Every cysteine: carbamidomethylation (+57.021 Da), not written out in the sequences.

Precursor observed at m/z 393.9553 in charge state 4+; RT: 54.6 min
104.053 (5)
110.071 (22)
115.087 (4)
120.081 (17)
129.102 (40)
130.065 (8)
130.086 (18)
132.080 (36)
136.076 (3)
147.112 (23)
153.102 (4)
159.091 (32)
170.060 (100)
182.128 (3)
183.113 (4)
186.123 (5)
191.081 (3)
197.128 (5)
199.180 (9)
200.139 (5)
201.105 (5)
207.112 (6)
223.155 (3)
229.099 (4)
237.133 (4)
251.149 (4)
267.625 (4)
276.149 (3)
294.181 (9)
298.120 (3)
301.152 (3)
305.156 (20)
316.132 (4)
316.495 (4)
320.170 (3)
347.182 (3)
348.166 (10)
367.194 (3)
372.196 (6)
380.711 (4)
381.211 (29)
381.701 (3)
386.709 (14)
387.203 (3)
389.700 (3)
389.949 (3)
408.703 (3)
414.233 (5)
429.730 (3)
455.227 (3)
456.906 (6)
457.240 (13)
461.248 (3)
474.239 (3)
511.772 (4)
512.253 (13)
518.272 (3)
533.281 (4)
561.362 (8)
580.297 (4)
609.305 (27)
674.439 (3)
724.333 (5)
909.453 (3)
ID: WQVHLGKDPMSFK 99%
PTMs: none | Calculated monoisotopic mass: 1571.7919 Da | Bond coverage: 9 of 12 | Protein: Cilia- and flagella-associated protein 221 (CFAP221, Q4G0U5) | Residues: 378-390 | Protein's organism: Homo sapiens | Observed mass: 1571.792 Da | Residues the ladder does not order: W1-V3, G6-K7
Interpreted peaks:
y1-H2O 129.102
imm. W 159.091
y3 381.211
y5 609.305
y1 147.112
imm. H 110.071
y5++ 305.156
y1-NH3 130.086
imm. F 120.081
y4 512.253
y2 294.181
y6 724.333
int. LGKD 414.233
imm. M 104.053
int. GK 186.123
int. PM-CO 201.105
int. PM 229.099
y9++ 511.772
y10++ 580.297
int. PMS 316.132
b4-NH3++ 267.625
int. HL 251.149
int. VH 237.133
int. HL-CO 223.155
int. GKD 301.152
b2-NH3 298.120
p-NH3++++ isotope 389.949
y8 909.453
y8++ 455.227
y10+++ 387.203
b8-NH3++ 474.239
p-NH3++++ 389.700

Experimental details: This one is from Homo sapiens. Enzyme: trypsin. Fragmentation used: HCD.